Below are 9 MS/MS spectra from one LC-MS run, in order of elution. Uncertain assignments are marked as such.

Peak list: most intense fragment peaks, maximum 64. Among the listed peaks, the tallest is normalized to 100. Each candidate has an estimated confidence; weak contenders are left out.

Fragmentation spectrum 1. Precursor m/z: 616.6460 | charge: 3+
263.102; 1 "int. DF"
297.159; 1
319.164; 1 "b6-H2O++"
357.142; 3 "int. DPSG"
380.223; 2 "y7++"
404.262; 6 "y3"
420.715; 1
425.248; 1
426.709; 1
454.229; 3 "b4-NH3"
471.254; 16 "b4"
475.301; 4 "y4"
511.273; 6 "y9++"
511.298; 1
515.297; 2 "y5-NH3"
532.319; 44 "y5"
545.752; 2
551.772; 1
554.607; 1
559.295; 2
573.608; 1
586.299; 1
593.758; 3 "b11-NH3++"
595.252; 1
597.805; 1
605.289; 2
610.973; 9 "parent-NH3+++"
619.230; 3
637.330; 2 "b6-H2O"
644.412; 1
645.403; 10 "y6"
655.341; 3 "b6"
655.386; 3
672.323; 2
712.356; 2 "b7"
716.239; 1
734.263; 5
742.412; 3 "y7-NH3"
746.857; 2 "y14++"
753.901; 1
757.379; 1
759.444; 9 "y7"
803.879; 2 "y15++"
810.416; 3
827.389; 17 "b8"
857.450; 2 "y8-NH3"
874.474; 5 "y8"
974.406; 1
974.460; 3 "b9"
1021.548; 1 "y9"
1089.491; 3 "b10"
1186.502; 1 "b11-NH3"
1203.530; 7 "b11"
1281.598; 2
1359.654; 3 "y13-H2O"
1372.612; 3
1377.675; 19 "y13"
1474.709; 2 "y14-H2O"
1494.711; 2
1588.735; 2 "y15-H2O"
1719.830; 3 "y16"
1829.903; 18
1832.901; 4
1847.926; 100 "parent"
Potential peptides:
1. KLNDPSGDFDNLGATKR, firm, 99%
Error: -0.6 ppm | Intensity explained: 81% | Backbone bonds with an ion: 13 of 16 | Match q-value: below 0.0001 | Protein: TonB-dependent receptor (CCNA_01859, A0A0H3C8C8) | Position in protein: 515-531 | Residues the ladder does not order: P5-S6, T15-R17

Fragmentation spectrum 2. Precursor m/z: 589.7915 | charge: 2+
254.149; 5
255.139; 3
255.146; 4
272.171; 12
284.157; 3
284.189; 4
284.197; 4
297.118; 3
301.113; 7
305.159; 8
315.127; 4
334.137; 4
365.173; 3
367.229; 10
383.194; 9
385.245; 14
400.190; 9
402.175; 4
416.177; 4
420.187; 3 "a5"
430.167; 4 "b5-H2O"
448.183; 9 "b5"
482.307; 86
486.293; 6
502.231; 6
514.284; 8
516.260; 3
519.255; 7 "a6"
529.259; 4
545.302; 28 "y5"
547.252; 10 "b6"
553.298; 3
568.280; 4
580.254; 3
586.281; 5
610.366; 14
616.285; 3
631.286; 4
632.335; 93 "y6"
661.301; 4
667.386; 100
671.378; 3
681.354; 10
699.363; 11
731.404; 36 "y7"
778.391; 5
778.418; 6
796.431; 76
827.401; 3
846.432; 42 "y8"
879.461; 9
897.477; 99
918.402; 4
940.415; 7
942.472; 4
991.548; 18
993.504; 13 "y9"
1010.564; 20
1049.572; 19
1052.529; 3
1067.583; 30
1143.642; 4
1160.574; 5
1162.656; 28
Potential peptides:
1. GGAFDVSGEIAR, good, 90%
Error: -3.6 ppm | Intensity explained: 25% | Backbone bonds with an ion: 5 of 11 | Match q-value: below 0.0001 | Protein: site-specific DNA-methyltransferase (adenine-specific) (CCNA_00869, A0A0H3C6H9) | Position in protein: 676-687 | Residues the ladder does not order: G1-A3, G8-R12

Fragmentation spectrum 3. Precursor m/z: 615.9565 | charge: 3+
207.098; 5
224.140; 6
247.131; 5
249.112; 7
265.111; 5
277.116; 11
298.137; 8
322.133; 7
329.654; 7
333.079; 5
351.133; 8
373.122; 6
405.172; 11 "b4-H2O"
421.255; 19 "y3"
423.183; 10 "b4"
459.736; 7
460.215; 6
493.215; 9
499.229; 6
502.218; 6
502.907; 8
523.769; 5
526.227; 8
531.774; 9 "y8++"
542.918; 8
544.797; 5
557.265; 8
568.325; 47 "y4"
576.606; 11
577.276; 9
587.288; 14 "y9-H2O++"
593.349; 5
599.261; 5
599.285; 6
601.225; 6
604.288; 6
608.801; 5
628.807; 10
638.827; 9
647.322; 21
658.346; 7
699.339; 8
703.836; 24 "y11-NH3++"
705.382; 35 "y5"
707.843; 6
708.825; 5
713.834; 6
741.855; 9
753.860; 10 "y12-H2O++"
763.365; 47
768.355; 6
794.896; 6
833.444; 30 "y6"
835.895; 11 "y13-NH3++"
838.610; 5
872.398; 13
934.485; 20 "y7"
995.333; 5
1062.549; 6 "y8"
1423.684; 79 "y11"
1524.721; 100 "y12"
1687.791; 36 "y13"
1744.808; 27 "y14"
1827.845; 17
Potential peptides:
1. TGYTMTEQTQHFFVR, firm, 99%
Error: -2.1 ppm | Intensity explained: 56% | Backbone bonds with an ion: 10 of 14 | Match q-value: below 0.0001 | Protein: BetA-family choline dehydrogenase (CCNA_01706, A0A0H3C822) | Position in protein: 86-100 | Residues the ladder does not order: M5-E7, F13-R15

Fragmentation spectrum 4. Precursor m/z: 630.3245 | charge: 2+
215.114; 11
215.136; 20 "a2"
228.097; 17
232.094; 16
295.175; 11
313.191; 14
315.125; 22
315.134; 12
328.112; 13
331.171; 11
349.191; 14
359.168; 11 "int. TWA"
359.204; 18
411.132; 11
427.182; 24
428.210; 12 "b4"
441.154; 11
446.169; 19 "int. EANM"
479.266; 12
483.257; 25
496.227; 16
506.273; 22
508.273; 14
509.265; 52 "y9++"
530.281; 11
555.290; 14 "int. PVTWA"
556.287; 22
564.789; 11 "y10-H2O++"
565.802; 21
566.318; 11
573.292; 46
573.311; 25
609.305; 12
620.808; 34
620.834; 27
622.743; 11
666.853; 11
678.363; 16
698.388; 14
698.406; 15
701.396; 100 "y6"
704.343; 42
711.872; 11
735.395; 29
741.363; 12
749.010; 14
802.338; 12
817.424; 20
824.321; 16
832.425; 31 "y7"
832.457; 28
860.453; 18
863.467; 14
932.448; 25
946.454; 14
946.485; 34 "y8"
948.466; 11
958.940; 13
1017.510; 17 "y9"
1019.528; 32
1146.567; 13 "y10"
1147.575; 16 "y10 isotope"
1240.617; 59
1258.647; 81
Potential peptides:
1. IEANMPVTWAK, firm, 99%
Error: -2.8 ppm | Intensity explained: 26% | Backbone bonds with an ion: 5 of 10 | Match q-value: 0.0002 | Protein: Arylsulfatase family protein (CCNA_01230, A0A0H3C7G1) | Position in protein: 40-50 | Residues the ladder does not order: P6-K11

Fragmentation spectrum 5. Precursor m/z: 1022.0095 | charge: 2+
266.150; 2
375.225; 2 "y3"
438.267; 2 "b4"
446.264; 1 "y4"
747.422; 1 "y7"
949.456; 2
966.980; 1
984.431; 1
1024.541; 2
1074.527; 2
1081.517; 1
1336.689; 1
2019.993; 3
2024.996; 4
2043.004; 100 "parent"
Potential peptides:
1. LPLNASHETDMSSTIADLK, tentative, 60%
2. other, tentative, 40%

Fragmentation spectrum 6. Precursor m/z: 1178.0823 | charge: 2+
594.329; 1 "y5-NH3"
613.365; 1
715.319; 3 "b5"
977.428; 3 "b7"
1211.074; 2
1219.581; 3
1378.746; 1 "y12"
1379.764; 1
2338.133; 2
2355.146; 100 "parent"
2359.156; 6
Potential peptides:
1. VWEYHFDPQTNVIDVHISR, tentative, 60%
2. other, tentative, 40%

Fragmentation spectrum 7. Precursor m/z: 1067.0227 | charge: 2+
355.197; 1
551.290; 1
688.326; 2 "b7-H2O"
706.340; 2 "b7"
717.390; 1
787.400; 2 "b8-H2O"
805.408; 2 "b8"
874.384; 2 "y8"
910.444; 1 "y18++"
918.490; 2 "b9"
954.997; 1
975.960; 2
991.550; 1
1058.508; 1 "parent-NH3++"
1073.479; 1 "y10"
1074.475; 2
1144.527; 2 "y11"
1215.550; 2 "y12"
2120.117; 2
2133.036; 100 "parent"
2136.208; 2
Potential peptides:
1. AIETGSFVLAAAQGGFHEDGR, good, 90%
Error: +1.0 ppm | Intensity explained: 90% | Backbone bonds with an ion: 7 of 20 | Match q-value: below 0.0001 | Protein: Carbon-nitrogen hydrolase family protein (CCNA_00871, A0A0H3C805) | Position in protein: 208-228 | Residues the ladder does not order: A1-E3, T4-F7, A12-Q13, G14-R21

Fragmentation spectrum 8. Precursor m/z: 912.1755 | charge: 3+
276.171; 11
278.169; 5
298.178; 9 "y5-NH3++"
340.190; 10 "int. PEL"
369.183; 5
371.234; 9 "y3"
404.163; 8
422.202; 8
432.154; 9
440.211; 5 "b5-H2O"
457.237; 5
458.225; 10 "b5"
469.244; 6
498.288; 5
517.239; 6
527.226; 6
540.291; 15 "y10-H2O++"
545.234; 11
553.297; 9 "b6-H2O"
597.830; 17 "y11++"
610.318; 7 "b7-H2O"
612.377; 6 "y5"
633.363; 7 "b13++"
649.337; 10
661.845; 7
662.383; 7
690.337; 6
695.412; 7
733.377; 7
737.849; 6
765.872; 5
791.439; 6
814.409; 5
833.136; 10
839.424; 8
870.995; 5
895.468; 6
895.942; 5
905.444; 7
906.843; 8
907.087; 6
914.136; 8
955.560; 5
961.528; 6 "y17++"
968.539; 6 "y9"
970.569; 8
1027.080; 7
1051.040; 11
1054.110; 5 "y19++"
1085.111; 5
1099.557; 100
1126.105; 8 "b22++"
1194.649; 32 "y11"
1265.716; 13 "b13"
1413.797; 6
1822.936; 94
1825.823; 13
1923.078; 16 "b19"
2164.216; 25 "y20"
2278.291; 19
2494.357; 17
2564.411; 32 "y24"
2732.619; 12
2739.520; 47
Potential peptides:
1. GLATDLGGKPELLFKPEGVEAQLPVR, good, 90%
Error: -0.7 ppm | Intensity explained: 31% | Backbone bonds with an ion: 12 of 25 | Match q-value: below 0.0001 | Protein: histidine kinase (CCNA_03143, A0A0H3CBI6) | Position in protein: 546-571 | Residues the ladder does not order: G1-L2, A3-D5, G8-K9, P10-L13, F14-K15, P16-E17, G18-V19, E20-A21, P24-R26

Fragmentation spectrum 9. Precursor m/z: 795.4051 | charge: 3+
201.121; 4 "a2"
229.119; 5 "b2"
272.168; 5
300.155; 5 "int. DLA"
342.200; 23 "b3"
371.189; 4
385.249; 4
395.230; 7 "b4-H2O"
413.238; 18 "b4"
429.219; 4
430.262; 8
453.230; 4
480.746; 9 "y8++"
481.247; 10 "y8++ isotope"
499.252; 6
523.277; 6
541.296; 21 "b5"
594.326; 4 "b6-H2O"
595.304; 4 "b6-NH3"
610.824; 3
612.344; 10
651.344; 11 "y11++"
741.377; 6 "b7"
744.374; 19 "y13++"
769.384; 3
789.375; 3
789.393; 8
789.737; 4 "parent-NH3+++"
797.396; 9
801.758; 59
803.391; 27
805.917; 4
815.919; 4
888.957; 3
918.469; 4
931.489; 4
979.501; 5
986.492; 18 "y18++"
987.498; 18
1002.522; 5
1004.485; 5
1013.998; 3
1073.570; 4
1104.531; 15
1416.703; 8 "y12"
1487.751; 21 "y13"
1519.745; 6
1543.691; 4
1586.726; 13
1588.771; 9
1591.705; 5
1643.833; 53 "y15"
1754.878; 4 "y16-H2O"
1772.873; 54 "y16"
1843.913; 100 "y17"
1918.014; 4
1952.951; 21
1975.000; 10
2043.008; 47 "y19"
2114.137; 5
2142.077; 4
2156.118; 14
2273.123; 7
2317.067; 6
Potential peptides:
1. LDLAQAEGVADLIDAETEAQRR, good, 90%
Error: -1.9 ppm | Intensity explained: 57% | Backbone bonds with an ion: 10 of 21 | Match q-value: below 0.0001 | Protein: tRNA modification GTPase MnmE (mnmE, B8GW34) | Position in protein: 117-138 | Residues the ladder does not order: L1-D2, G8-V9, L12-D14, A15-R22

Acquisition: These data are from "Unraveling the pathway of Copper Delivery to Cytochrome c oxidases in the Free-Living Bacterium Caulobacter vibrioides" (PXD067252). This one is from Caulobacter vibrioides NA1000. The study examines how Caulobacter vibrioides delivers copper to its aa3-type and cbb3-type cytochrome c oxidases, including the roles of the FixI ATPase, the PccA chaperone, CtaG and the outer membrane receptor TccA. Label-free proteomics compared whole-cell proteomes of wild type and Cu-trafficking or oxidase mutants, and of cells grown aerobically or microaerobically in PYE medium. Experimental condition: strain: NA1000; material: whole cells. The protease used was trypsin. Analysis was carried out on timsTOF Pro.